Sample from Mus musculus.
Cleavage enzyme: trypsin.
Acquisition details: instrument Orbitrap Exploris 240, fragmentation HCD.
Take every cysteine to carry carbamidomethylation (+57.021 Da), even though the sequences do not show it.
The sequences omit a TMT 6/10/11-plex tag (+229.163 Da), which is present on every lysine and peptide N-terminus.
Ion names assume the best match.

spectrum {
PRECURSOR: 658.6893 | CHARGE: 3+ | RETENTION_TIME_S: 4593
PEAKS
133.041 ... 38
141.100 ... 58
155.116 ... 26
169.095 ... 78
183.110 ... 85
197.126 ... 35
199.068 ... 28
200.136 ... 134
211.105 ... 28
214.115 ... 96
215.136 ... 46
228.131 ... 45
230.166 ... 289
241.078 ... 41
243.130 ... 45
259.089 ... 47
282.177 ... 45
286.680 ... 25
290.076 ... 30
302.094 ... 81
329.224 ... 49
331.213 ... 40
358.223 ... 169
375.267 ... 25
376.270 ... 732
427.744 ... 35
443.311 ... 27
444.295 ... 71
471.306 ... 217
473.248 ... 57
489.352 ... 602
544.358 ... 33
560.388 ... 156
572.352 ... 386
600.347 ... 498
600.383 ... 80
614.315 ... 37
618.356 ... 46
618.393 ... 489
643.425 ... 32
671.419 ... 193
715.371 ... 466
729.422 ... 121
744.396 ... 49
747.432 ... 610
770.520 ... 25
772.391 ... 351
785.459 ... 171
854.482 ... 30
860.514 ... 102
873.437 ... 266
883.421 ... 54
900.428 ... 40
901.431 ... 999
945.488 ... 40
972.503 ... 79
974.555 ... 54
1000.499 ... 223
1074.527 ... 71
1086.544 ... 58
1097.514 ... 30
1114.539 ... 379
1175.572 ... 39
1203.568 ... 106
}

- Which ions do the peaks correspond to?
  {"200.136": "internal-NI-CO", "214.115": "internal-VN", "215.136": "internal-LE-CO", "228.131": "internal-NI", "230.166": "intact tag", "241.078": "internal-EE-H2O", "243.130": "internal-LE", "259.089": "internal-EE", "302.094": "internal-EN[+0.9840]G", "358.223": "b1", "376.270": "y1", "443.311": "a2", "471.306": "b2", "489.352": "y2", "572.352": "a3", "600.347": "b3", "600.383": "y3-H2O", "618.393": "y3", "715.371": "b4", "729.422": "y4-H2O", "744.396": "a5", "747.432": "y4", "772.391": "b5", "860.514": "y5", "873.437": "a6", "883.421": "b6-H2O", "901.431": "b6", "972.503": "a7", "974.555": "y6", "1000.499": "b7", "1086.544": "a8", "1097.514": "b8-NH3", "1114.539": "b8"}

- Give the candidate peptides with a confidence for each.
  QLEN[+0.9840]GEVNIEELK
Match probability: 0.99
Next best: -

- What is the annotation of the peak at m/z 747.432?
  The peak at m/z 747.432 comes from y4, that is, the last 4 residues (EELK), charge 1+.